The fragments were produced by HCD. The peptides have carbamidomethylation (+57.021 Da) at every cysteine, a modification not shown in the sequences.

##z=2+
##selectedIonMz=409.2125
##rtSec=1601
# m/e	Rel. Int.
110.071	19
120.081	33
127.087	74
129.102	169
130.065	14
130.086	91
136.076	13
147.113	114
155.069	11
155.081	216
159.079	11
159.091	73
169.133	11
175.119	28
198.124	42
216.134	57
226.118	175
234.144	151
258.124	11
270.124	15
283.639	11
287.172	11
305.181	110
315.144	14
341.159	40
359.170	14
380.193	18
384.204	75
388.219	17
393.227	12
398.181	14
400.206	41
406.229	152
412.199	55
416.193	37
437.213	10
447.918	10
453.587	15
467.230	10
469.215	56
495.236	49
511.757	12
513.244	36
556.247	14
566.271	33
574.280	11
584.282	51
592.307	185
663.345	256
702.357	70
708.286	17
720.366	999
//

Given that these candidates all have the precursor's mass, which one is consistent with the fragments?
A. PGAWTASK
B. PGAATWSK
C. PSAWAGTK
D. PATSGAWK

Answer: A (PGAWTASK). The b and y ion matches total 12 for A, 8 for B, 4 for C and 2 for D.

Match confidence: near certain, 99%
Annotated peaks: 127.087 a2 | 129.102 y1-18 | 130.086 y1-17 | 147.113 y1 | 155.081 b2 | 159.091 Imm-W | 198.124 a3 | 216.134 y2-18 | 226.118 b3 | 234.144 y2 | 258.124 int(AW) | 287.172 y3-18 | 305.181 y3 | 315.144 int(GAW) | 341.159 int(AWT-18) | 359.170 int(AWT) | 384.204 a4 | 388.219 y4-18 | 400.206 precursor-18^2 | 406.229 y4 | 412.199 b4 | 416.193 int(GAWT) | 495.236 b5-18 | 513.244 b5 | 566.271 b6-18 | 584.282 b6 | 592.307 y5 | 663.345 y6 | 702.357 y7-18 | 720.366 y7